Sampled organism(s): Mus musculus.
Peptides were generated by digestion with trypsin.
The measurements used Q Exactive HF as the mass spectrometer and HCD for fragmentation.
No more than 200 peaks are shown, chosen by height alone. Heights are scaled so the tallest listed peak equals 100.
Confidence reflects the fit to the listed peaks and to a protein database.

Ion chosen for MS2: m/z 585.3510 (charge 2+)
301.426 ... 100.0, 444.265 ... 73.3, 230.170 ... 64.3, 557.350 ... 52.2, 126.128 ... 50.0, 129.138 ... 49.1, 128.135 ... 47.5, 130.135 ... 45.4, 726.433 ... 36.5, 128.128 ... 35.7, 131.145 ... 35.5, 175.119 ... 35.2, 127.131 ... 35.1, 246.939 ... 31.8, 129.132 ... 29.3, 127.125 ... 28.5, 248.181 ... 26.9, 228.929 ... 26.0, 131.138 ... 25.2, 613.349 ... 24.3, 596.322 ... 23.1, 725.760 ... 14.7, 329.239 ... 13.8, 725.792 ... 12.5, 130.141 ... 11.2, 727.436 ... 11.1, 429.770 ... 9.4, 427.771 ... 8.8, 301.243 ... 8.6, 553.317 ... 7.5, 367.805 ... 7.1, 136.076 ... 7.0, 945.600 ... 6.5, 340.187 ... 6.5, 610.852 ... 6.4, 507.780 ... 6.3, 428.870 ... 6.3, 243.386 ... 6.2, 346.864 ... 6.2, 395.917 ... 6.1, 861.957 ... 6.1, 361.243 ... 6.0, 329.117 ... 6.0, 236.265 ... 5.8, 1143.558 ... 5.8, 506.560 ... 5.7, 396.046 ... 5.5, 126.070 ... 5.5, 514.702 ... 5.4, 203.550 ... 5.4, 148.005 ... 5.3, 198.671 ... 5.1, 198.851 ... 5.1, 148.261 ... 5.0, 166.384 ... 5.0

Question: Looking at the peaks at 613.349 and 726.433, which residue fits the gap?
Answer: The peaks are 113.084 apart, matching leucine or isoleucine (L/I) with residue mass 113.084.

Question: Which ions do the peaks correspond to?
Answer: 126.128 (tag reporter); 127.125 (tag reporter); 127.131 (tag reporter); 128.128 (tag reporter); 128.135 (tag reporter); 129.132 (tag reporter); 129.138 (tag reporter); 130.135 (tag reporter); 130.141 (tag reporter); 131.138 (tag reporter); 131.145 (tag reporter); 175.119 (y1); 230.170 (whole tag); 301.243 (a1); 329.239 (b1); 444.265 (b2); 557.350 (b3); 596.322 (y5-NH3); 613.349 (y5); 726.433 (y6); 727.436 (y6 iso1)

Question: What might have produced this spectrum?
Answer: {"[TMT6plex]-VDIPPLMR": "85%", "other": "15%"}

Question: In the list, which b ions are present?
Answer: b1, b2 and b3.

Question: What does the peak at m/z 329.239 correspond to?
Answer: Assignment for m/z 329.239: b1, i.e. the first residue (V), charge 1+.

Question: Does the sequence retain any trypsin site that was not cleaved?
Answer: There are none.

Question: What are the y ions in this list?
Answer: y1, y5 and y6.